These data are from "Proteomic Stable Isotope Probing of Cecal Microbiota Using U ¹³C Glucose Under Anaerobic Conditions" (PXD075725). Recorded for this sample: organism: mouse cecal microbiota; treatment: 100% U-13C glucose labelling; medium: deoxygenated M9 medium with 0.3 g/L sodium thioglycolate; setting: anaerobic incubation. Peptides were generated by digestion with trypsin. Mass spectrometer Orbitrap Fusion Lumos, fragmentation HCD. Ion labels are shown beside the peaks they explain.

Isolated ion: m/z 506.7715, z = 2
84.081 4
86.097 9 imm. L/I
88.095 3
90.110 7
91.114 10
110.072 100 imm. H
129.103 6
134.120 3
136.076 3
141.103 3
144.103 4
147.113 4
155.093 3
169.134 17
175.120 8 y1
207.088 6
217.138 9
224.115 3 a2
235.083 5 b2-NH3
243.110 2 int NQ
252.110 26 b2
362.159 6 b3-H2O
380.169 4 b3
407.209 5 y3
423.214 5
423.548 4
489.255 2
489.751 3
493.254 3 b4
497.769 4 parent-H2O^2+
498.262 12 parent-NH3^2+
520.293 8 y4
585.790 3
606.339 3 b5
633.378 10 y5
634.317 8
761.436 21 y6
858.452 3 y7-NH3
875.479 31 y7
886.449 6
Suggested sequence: HNQLLMTR [99%]
PTMs: none | Calculated mass: 1011.5284 Da | Bonds covered: 6 of 7 | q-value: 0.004 | Neutral mass: 1011.528 Da | Order taken from the database: M6-T7